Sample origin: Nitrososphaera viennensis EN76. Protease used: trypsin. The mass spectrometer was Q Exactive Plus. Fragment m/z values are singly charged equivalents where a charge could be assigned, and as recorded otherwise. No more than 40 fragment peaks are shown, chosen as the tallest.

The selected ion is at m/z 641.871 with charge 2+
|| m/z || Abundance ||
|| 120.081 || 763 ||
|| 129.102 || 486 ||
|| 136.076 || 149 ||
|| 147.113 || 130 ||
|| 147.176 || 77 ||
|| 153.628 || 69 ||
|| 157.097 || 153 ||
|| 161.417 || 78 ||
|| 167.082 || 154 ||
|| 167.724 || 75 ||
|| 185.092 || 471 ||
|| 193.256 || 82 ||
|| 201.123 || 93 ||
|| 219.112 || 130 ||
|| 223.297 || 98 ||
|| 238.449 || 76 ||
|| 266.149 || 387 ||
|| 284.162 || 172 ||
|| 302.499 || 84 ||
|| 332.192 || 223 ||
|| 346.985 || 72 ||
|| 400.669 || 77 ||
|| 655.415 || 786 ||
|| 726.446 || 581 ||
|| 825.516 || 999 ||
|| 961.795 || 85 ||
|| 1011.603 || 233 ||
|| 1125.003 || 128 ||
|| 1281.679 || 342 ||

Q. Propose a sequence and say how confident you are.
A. SSPSVVAPLLGQK, probability 99%

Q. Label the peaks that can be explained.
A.
mz,ion
147.11,y1
332.19,y3
655.42,y6
726.45,y7
825.52,y8
1011.60,y10
129.10,y1-H2O
157.10,int SP-CO
167.08,int SP-H2O
185.09,int SP
266.15,int PSV-H2O
284.16,int PSV

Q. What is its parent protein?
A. Aldo/keto reductase (NVIE_005970, A0A060HHH8), residues 389 to 401.

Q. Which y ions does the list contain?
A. y1, y3, y6, y7, y8 and y10.